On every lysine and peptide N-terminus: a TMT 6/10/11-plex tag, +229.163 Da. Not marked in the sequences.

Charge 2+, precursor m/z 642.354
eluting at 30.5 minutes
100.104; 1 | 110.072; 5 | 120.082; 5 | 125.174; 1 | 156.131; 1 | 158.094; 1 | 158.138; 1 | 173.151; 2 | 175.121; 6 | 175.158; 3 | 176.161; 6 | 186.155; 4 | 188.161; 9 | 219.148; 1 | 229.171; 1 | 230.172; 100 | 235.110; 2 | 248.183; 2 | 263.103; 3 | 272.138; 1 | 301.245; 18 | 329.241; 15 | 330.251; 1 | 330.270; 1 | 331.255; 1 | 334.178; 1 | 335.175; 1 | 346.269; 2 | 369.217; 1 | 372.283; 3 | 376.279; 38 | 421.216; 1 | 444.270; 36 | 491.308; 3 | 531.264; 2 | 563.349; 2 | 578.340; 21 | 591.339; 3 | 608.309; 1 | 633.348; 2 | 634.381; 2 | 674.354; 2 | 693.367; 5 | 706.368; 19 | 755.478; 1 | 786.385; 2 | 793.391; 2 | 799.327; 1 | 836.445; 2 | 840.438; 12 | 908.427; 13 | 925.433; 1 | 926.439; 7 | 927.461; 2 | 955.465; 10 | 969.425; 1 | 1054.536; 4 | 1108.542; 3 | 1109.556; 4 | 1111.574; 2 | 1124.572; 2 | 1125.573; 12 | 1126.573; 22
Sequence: VDFDSDK
Conf.: very high
Mods: only the fixed ones
Chemical formula: C51[13C]8H92N10[15N]2O19
Monoisotopic mass: 1282.6811 Da
Bond coverage: 6 of 6
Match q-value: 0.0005
Neutral mass: 1282.693 Da
Marked peaks:
mz,ion
376.279,y1
491.308,y2
578.340,y3
693.367,y4
840.438,y5
955.465,y6
329.241,b1
444.270,b2
591.339,b3
706.368,b4
908.427,b6
301.245,a1
563.349,a3
633.348,precursor-H2O²⁺
235.110,internal DF-CO
263.103,internal DF
120.082,imm(F)
230.172,cleaved tag

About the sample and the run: A single TMT-labelled proteomics run of an Erwinia sample, apparently testing acquisition settings (Top10 HCD, isolation width 2, stepped collision energy 45, 60 min gradient). The enzyme used for digestion was trypsin. Precursors were fragmented using HCD.